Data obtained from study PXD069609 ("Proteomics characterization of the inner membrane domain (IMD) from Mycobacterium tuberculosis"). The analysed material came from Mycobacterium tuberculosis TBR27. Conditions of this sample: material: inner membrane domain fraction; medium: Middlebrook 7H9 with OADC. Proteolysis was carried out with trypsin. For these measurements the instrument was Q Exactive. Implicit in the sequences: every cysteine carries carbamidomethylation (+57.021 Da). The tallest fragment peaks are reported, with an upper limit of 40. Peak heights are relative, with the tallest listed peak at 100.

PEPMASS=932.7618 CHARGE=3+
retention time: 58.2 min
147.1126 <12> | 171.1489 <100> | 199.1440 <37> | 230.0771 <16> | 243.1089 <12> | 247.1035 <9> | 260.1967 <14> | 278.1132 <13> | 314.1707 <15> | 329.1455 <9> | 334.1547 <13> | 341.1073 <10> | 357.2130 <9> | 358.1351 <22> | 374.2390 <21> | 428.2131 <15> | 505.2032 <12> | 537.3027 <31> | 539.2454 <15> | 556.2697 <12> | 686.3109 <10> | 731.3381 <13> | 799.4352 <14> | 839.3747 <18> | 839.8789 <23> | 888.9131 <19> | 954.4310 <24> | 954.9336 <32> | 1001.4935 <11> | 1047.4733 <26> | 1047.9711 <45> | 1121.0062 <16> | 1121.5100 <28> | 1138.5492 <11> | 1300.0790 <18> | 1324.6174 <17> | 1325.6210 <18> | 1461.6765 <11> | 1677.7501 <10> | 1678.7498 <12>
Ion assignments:
y1 147.11
y2 260.20
y3 374.24
y4 537.30
y6 799.44
y8 1001.49
y9 1138.55
y11 1324.62
y12 1461.68
y12(2+) 731.34
y14 1677.75
y14(2+) 839.37
y15(2+) 888.91
y16(2+) 954.43
y17(2+) 1047.47
y18(2+) 1121.01
b2 199.14
b3 314.17
b4 428.21
b5 556.27
y3-17 357.21
b5-17 539.25
b6-17 686.31
a2 171.15
int DN 230.08
int NQ 243.11
int YN 278.11
int VDN 329.15
int FW 334.15
int DNQ 358.14
int DNQF 505.20
y14(2+) 13C 839.88
y16(2+) 13C 954.93
y17(2+) 13C 1047.97
y18(2+) 13C 1121.51
y11 13C 1325.62
y14 13C 1678.75
Proposed peptide: VVDNQFWMVSEHGEHSDYVYNIK
Conf.: 0.99
Lower-ranked matches: none in contention
Mods: none
Molecular formula: C126H178N32O39S
Calculated mass: 2795.2650 Da
Cleavages seen: 17 of 22